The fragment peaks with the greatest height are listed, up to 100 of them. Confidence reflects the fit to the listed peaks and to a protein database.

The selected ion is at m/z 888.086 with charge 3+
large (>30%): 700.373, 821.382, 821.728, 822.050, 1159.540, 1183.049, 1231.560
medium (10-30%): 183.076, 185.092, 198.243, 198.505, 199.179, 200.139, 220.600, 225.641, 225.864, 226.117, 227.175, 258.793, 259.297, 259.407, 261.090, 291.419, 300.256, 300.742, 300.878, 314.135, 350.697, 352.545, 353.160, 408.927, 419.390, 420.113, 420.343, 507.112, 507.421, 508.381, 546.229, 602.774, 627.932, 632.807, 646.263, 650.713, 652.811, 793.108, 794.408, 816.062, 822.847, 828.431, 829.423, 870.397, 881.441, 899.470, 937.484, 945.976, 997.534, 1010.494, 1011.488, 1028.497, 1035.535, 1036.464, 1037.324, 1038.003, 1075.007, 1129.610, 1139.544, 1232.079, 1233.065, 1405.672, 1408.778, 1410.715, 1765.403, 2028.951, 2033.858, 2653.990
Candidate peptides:
- (ac)-SAPSEEEEYARLVMEAQPEWLR	0.99
Protein match: Protein bicaudal D homolog 2 (BICD2, Q8TD16); Neutral mass: 2661.236 Da; Stretches of unproven order: S1-A2, Y9-R11, L12-V13, P18-R22
Fragment assignments: 183.08: b2-18 | 314.14: int PSE | 350.70: y5^2 | 646.26: b11^2 | 700.37: y5 | 828.43: y6 | 881.44: y14^2 | 899.47: y7 | 937.48: y15-17^2 | 945.98: y15^2 | 1010.49: y16^2 | 1011.49: y8-17 | 1028.50: y8 | 1075.01: y17^2 | 1139.54: y18^2 | 1159.54: y9 | 1183.05: y19^2 | 1231.56: y20^2

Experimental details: In terms of species, the sample is from Homo sapiens. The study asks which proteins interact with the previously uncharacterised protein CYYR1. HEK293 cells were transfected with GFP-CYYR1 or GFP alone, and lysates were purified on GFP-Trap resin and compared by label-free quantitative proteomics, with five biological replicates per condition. Experimental condition: strain: HEK293; material: cell lysate; extract: GFP-Trap affinity pull-down. Enzyme used for proteolysis: trypsin. Mass spectrometer Q Exactive HF-X, fragmentation HCD.